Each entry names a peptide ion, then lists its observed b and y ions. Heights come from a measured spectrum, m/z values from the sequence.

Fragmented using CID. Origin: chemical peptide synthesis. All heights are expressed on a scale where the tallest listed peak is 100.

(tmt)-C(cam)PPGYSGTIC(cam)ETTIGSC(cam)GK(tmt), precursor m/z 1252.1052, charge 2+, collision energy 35
```
1. 376.276|1 y1
2. 390.201|5 b1
3. 433.297|2 y2
4. 593.328|2 y3
5. 641.328|1 b4
6. 680.360|3 y4
7. 737.381|20 y5
8. 804.391|3 b5
9. 850.465|6 y6
10. 891.423|3 b6
11. 948.445|1 b7
12. 951.513|7 y7
13. 960.456|1 y16++
14. 1008.982|4 y17++
15. 1049.492|4 b8
16. 1052.561|9 y8
17. 1057.508|100 y18++
18. 1162.576|5 b9
19. 1181.603|4 y9
20. 1322.607|1 b10
21. 1341.634|11 y10
22. 1451.650|4 b11
23. 1454.718|3 y11
24. 1552.697|2 b12
25. 1555.766|2 y12
26. 1612.787|4 y13
27. 1653.745|2 b13
28. 1699.819|6 y14
29. 1766.829|4 b14
30. 1823.851|1 b15
31. 1862.883|1 y15
32. 1919.904|2 y16
```

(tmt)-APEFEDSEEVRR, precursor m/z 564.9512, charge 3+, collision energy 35
```
1. 175.119|8 y1
2. 215.648|8 y3++
3. 280.169|11 y4++
4. 301.207|11 b1
5. 331.220|1 y2
6. 344.690|2 y5++
7. 388.206|100 y6++
8. 430.288|3 y3
9. 445.720|29 y7++
10. 527.303|35 b3
11. 583.775|30 y9++
12. 674.371|16 b4
13. 688.374|4 y5
14. 696.823|25 y11++
15. 759.867|33 b11++
16. 775.406|6 y6
17. 803.414|18 b5
18. 890.433|2 y7
19. 918.441|49 b6
20. 1005.473|1 b7
21. 1134.515|3 b8
22. 1263.558|5 b9
```

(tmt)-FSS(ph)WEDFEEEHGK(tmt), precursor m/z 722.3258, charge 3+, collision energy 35
```
1. 285.682|33 y3++
2. 350.203|7 y4++
3. 376.276|69 y1
4. 377.239|18 b1
5. 414.724|11 y5++
6. 433.297|99 y2
7. 464.271|9 b2
8. 479.246|11 y6++
9. 552.780|96 y7++
10. 570.356|62 y3
11. 610.293|24 y8++
12. 631.269|41 b3
13. 674.815|32 y9++
14. 699.399|100 y4
15. 767.854|52 y10++
16. 817.348|26 b4
17. 828.441|13 y5
18. 851.353|12 y11++
19. 866.840|26 b11++
20. 894.869|11 y12++
21. 895.351|8 b12++
22. 946.391|25 b5
23. 957.484|13 y6
24. 1061.418|24 b6
25. 1104.552|2 y7
26. 1208.486|4 b7
27. 1219.579|2 y8
28. 1337.529|7 b8
29. 1466.571|2 b9
30. 1595.614|8 b10
```